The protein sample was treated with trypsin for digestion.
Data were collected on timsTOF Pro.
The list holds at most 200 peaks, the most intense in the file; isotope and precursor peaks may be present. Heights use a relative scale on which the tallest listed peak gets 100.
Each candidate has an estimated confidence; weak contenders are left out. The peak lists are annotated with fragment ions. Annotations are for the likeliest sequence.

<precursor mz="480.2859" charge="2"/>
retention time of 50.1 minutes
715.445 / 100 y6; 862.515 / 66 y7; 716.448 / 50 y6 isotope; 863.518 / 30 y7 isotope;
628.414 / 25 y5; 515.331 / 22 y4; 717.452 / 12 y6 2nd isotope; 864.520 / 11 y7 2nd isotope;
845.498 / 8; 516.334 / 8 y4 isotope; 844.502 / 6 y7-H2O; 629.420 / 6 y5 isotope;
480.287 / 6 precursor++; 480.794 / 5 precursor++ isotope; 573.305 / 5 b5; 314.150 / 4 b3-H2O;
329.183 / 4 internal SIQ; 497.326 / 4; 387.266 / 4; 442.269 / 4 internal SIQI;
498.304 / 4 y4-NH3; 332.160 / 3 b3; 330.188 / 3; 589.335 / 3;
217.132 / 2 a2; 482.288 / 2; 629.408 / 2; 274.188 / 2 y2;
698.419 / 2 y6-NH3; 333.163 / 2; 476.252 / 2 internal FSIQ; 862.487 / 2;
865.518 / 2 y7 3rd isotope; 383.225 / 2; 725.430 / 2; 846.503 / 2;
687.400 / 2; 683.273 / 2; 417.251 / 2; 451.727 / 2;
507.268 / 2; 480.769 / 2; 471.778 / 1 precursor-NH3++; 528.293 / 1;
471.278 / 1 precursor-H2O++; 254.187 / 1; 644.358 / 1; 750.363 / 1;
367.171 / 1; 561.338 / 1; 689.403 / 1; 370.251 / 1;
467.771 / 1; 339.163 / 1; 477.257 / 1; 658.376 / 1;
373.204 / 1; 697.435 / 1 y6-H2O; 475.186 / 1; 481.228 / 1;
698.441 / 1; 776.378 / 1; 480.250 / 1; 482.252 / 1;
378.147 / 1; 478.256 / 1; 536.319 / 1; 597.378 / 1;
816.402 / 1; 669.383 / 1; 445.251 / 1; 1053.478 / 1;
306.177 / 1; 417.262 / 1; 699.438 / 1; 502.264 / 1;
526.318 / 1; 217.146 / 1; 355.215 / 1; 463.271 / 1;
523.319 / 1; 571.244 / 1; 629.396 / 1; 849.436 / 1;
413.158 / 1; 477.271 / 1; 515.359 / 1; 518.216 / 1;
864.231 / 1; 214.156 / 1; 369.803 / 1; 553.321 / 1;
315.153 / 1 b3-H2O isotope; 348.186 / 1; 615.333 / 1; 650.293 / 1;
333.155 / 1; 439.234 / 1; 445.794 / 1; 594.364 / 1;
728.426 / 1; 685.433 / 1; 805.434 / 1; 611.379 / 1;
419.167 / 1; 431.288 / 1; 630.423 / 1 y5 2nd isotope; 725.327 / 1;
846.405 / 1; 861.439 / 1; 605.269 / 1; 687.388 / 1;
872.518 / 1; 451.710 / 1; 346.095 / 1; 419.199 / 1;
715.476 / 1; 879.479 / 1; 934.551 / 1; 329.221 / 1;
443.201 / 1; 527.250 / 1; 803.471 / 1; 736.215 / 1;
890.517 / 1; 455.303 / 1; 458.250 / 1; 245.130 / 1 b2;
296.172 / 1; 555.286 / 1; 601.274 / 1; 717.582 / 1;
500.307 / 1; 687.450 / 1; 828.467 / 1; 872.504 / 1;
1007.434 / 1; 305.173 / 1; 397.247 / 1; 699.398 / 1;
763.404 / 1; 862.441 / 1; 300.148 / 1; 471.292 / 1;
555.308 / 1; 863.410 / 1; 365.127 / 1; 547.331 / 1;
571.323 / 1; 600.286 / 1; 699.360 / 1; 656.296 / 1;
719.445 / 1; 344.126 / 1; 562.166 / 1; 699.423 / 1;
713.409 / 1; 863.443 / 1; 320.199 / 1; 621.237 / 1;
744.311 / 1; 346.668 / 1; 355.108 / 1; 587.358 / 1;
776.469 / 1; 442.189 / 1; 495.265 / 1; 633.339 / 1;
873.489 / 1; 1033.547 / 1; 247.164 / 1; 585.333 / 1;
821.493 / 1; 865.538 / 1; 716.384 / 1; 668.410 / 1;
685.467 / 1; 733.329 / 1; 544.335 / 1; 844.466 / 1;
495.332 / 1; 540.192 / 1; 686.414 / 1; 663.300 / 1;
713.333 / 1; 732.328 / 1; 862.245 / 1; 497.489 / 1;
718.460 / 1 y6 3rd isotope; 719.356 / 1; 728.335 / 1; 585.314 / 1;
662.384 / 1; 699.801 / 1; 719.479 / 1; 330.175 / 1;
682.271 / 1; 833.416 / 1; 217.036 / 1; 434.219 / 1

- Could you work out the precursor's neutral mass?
  That works out to 958.557 Da: (m/z − 1.00728) × 2.

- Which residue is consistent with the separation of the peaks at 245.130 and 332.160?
  For a gap of 87.030, the match is serine (S), with residue mass 87.032.

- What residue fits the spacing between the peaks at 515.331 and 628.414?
  A gap of 113.083 fits leucine or isoleucine (L/I), residue mass 113.084.

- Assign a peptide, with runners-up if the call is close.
  1) PFSIQIVR - almost certain, 99%

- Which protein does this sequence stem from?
  LIM zinc-binding domain-containing protein (XAT740_LOCUS52223, A0A816D7J4, Adineta ricciae), residues 2 to 9.

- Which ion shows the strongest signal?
  m/z 715.445 corresponds to y6, i.e. the last 6 residues (SIQIVR), charge 1+.